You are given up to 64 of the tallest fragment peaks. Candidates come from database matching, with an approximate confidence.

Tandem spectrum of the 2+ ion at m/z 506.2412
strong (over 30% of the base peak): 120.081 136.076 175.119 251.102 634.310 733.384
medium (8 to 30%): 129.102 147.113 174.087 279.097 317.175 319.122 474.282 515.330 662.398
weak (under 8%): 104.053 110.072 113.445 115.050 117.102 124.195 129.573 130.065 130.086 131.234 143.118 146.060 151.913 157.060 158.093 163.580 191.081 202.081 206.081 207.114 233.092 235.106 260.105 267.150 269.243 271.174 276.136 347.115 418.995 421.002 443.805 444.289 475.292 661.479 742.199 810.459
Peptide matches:
1. DYVC[Carbamidomethyl]WLR, high, 90%
Chemical formula: C46H66N12O12S | Calculated monoisotopic mass: 1010.4644 Da | Cleavages seen: 4 of 6 | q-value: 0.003
Marked peaks: 136.076 is imm Y | 158.093 is y1-NH3 | 175.119 is y1 | 251.102 is a2 | 260.105 is int(VC[Carbamidomethyl]) | 271.174 is y2-NH3 | 279.097 is b2 | 319.122 is int(C[Carbamidomethyl]W-CO) | 347.115 is int(C[Carbamidomethyl]W) | 474.282 is y3 | 634.310 is y4 | 733.384 is y5

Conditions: Recorded for this sample: material: cell pellet. Enzyme: trypsin. Mass spectrometer: Q Exactive.